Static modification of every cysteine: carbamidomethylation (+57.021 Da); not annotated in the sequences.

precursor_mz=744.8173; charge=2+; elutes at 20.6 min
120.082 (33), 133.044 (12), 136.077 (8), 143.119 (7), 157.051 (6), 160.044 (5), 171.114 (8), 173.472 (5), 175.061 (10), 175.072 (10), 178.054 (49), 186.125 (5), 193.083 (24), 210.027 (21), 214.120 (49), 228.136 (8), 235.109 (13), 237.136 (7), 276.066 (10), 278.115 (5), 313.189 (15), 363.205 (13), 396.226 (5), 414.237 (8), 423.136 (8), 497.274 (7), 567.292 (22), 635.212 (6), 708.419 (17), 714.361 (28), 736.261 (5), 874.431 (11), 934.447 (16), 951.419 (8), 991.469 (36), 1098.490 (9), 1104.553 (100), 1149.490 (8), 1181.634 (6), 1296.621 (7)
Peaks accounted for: 120.082 immonium F; 133.044 immonium C(cam); 175.072 y2-H2O; 186.125 a2; 193.083 y2; 214.120 b2; 313.189 b3; 396.226 b4-H2O; 414.237 b4; 423.136 int(CDF); 497.274 b5-H2O; 874.431 b9; 1149.490 b11
Top hit: VNVTTSSNACDFSS, probable
Monoisotopic mass: 1487.6198 Da | Error: +0.1 ppm | Explained intensity: 31% | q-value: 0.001 | From protein: D-3-phosphoglycerate dehydrogenase (serA, Q1PZY1) | Protein positions: 407-420 | Measured neutral mass: 1487.620 Da | Termini: one end was not made by the enzyme | Stretches of unproven order: V1-N2, T5-A9, C10-D11

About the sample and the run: Biological source: Candidatus Kuenenia stuttgartensis. French press lysis, SEC (Superdex 200, 100 mM ammonium bicarbonate), GAPDH internal standard, DTT/IAA, trypsin digestion, C18 desalting, nano-LC-MS/MS on Orbitrap Fusion, 60 min gradient. Sample details: run type: fraction series; strain: CSTR1; material: cell extract; extract: size exclusion fraction F17 (0.5 mL); fraction: F17. The proteins underwent trypsin digestion. Spectra were acquired by HCD fragmentation; the instrument was Orbitrap Fusion.